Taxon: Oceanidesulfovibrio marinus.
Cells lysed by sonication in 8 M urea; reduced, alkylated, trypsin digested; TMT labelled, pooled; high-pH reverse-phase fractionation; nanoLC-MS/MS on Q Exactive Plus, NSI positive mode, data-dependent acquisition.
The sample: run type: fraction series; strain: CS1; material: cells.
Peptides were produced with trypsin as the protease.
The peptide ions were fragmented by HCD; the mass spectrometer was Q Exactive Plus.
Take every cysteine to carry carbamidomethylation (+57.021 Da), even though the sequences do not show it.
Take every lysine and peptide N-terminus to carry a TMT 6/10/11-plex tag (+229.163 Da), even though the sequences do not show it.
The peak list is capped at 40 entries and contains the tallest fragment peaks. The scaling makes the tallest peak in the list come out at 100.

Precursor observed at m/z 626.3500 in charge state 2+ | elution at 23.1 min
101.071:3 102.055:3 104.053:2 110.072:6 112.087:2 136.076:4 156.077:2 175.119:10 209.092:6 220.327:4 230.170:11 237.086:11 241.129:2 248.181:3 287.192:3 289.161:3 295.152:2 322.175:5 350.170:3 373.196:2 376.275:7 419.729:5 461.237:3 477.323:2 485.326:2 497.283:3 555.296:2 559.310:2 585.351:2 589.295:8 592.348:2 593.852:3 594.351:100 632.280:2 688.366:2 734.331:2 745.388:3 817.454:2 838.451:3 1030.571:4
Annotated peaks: 175.12: y1, 287.19: b1, 817.45: b7, 594.35: p-CH4SO(2+), 104.05: imm(M), 112.09: imm(R-NH3), 230.17: whole tag
Candidates, best first: {"GLSATASLM(ox)R": "90%"}
Elemental formula: C49[13C]4H95N14[15N]O17S | Mass error: -0.1 ppm | Matched intensity: 52% | Bond coverage: 3 of 9 | Measured neutral mass: 1250.685 Da